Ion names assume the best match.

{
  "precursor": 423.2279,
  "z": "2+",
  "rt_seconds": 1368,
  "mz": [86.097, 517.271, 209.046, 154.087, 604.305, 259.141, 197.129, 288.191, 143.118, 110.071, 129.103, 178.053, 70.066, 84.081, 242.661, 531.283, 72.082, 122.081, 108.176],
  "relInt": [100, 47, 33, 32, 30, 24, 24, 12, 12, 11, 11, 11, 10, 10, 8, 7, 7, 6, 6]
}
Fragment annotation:
| m/z | ion |
|---|---|
| 86.097 | immonium L/I |
| 517.271 | y5 |
| 604.305 | y6 |
| 259.141 | y5^2 |
| 70.066 | immonium P |
Interpretation: GAISPSTGR (90%)
PTMs: none | Formula: C34H60N12O13 | Calculated mass: 844.4403 Da | Error: +1.1 ppm | Backbone bonds with an ion: 2 of 8 | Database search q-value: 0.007 | Protein match: Methionine--tRNA ligase (metG, A0A9R0P668) | Measured neutral mass: 844.441 Da

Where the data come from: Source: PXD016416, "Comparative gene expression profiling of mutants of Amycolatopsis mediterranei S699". The biological material was derived from Amycolatopsis mediterranei S699. Sample conditions: material: cells. The digestion used trypsin. For these measurements the instrument was Q Exactive.